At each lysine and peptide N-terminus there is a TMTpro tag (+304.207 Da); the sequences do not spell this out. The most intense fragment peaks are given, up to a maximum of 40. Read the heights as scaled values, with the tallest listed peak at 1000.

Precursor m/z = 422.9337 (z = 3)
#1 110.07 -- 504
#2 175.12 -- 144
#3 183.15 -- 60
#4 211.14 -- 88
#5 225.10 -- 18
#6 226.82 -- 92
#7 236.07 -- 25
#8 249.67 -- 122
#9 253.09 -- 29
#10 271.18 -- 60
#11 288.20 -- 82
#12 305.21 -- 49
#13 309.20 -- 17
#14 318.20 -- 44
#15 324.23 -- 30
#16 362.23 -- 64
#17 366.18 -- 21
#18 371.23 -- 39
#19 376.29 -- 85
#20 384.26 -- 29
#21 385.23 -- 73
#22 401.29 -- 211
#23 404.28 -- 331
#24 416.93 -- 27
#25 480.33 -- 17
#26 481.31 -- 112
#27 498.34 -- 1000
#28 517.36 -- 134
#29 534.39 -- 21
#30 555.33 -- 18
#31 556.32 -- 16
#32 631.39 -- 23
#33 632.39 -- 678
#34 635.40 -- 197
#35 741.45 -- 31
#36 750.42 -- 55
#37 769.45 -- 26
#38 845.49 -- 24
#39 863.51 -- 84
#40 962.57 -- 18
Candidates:
1) VIDHPLLR: near certain, 99%
Theoretical neutral mass: 1265.7780 Da | Mass error: +1.0 ppm | Share of listed intensity explained: 93% | Backbone bonds with an ion: 7 of 7 | Taxon: Bdellovibrio bacteriovorus
Fragment annotation: 110.07 [imm(H)], 175.12 [y1], 183.15 [internal-PL-CO], 211.14 [internal-PL], 225.10 [internal-DH-CO], 249.67 [y4 2+], 253.09 [internal-DH], 271.18 [y2-NH3], 288.20 [y2], 305.21 [tag ion], 318.20 [y5 2+], 324.23 [internal-PLL], 366.18 [internal-IDH], 376.29 [a1], 384.26 [y3-NH3], 385.23 [b4 2+], 401.29 [y3], 404.28 [b1], 416.93 [precursor-H2O 3+], 480.33 [y4-H2O], 481.31 [y4-NH3], 498.34 [y4], 517.36 [b2], 632.39 [b3], 635.40 [y5], 741.45 [a4], 750.42 [y6], 769.45 [b4], 845.49 [y7-H2O], 863.51 [y7]

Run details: The sample under study is from Bdellovibrio bacteriovorus HD100. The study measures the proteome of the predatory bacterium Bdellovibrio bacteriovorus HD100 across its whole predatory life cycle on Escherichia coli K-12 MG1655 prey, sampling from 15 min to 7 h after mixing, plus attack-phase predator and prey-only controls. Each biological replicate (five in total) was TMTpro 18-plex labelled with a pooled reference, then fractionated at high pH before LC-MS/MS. Experimental condition: strain: HD100 and K-12 MG1655; material: cell pellet; genotype: wild type; medium: Ca/HEPES buffer. Peptides were generated by digestion with trypsin. Which instrument? Orbitrap Fusion Lumos.